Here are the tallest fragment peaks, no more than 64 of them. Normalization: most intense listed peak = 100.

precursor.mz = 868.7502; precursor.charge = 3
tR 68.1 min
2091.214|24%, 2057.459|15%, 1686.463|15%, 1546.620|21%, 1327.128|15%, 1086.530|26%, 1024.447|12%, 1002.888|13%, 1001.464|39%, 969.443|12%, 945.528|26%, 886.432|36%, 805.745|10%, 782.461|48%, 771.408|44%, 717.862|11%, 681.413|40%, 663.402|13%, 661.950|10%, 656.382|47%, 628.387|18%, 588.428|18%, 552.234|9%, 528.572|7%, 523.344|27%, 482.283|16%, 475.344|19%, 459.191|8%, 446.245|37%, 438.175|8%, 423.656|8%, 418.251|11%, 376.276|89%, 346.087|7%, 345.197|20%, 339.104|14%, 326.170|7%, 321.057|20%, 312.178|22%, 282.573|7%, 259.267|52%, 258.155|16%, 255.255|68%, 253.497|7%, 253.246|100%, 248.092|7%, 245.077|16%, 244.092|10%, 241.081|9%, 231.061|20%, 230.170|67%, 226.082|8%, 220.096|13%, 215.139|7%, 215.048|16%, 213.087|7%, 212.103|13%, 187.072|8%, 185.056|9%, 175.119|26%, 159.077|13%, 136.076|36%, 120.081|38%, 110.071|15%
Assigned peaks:
imm F 120.08
imm Y 136.08
cleaved tag 230.17
internal-PLD 326.17
b1 345.20
internal-DDD 346.09
y1 376.28
a2 418.25
b2 446.25
y2 523.34
a4 628.39
b4 656.38
y4-H2O 663.40
y4 681.41
b5 771.41
y5 782.46
b6 886.43
y6 945.53
b7 1001.46
b12 1546.62
ID: (tmt)-DTPLDDDEDDADLYTGTFK(tmt) - 0.99
Modified residues: a TMT 6/10/11-plex tag on the N-terminus and a TMT 6/10/11-plex tag on K19
Elemental formula: C107[13C]8H172N22[15N]2O44
Error: +4.6 ppm
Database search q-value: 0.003
Precursor neutral mass: 2603.229 Da

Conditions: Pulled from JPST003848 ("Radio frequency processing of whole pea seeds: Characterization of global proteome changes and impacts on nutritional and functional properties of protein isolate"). The sample derives from Lathyrus oleraceus subsp. oleraceus. Sample conditions: material: seed protein isolate. Enzymatic digestion was performed using trypsin. Instrument for these spectra: Q Exactive.